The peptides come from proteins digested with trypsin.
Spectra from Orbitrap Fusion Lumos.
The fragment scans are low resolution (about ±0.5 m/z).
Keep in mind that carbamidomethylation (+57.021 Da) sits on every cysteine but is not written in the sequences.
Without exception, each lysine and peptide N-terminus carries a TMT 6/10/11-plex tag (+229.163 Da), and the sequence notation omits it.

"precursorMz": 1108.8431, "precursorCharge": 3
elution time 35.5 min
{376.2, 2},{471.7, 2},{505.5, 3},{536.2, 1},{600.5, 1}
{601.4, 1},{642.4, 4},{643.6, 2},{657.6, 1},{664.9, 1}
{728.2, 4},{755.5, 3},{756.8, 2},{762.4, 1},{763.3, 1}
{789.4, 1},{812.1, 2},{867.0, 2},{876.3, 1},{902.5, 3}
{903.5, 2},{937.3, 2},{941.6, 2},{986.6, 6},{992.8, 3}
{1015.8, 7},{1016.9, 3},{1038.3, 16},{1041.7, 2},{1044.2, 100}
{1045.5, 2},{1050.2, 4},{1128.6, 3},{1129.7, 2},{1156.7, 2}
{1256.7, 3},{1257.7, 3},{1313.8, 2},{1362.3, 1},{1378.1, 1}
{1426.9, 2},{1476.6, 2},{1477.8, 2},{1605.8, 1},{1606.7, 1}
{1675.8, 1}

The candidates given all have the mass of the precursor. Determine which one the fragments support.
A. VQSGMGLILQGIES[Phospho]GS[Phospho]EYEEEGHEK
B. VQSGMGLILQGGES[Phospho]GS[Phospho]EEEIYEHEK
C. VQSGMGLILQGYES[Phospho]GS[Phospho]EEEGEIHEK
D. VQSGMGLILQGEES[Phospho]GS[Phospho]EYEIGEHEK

VQSGMGLILQGYES[Phospho]GS[Phospho]EEEGEIHEK, option C. Count the b and y ions that match: 12 for A, 11 for B, 19 for C and 14 for D.

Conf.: probable, 95%
Peak labels: 1015.8 = b8, 728.2 = y11-H3PO4++, 642.4 = y3, 1050.2 = y16-H3PO4++, 902.5 = b7, 1256.7 = b10, 505.5 = y2, 1128.6 = b9, 755.5 = y4, 1016.9 = b8 13C, 941.6 = y6, 903.5 = b7 13C, 376.2 = y1, 1129.7 = b9 13C